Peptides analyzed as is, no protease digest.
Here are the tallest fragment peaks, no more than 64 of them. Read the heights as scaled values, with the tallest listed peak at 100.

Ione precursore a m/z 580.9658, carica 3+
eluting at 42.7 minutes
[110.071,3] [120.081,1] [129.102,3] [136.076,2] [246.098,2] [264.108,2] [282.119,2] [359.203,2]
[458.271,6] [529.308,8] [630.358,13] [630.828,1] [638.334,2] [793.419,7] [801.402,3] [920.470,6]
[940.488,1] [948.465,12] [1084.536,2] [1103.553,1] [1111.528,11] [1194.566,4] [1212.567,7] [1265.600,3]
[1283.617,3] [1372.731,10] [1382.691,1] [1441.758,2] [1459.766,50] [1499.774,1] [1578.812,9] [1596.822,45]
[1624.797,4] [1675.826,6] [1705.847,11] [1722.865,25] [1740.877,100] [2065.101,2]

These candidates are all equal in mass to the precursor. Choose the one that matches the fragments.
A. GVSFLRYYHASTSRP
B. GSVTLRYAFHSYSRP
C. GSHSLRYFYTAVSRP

Answer: C

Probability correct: 99%
What each peak is: {"359.20": "y3", "458.27": "y4", "529.31": "y5", "630.36": "y6", "793.42": "y7", "940.49": "y8", "1103.55": "y9", "1372.73": "y11", "1459.77": "y12", "1596.82": "y13", "282.12": "b3", "638.33": "b6", "801.40": "b7", "948.47": "b8", "1111.53": "b9", "1212.57": "b10", "1283.62": "b11", "1382.69": "b12", "1441.76": "y12-H2O", "1578.81": "y13-H2O", "264.11": "b3-H2O", "1194.57": "b10-H2O", "1265.60": "b11-H2O", "920.47": "a8", "1740.88": "precursor", "110.07": "H immonium", "120.08": "F immonium", "136.08": "Y immonium"}